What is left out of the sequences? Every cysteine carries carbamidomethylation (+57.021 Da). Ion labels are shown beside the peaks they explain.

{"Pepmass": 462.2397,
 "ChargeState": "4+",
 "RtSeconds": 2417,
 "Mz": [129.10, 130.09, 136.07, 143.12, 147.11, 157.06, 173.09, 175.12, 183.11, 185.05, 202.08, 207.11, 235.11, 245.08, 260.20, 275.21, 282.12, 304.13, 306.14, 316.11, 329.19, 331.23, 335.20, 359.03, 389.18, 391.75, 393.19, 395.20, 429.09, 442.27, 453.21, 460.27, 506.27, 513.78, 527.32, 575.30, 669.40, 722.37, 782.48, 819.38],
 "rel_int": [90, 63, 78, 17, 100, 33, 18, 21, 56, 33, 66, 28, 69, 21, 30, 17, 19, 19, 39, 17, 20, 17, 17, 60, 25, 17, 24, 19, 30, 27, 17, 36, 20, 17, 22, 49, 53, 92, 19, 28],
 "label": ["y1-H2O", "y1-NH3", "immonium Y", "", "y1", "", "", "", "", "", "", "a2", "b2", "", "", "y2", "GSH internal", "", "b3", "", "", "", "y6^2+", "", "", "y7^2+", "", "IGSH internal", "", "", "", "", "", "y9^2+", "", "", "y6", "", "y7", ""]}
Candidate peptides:
1) YAAVTAENDEIGSHIKK, 0.90
Mods: none | Intensity explained: 45% | Cleavages seen: 7 of 16 | Taxon: Sparus aurata | Neutral mass: 1844.930 Da | Order not fixed by the main ion series: Y1-A2, V4-N8, D9-E10, G12-I15

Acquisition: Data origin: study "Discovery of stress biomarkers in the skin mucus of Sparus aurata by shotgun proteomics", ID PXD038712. Organism: Sparus aurata. Sample details: material: skin mucus; treatment: hypoxia. Cleavage enzyme: trypsin. Instrument: Q Exactive.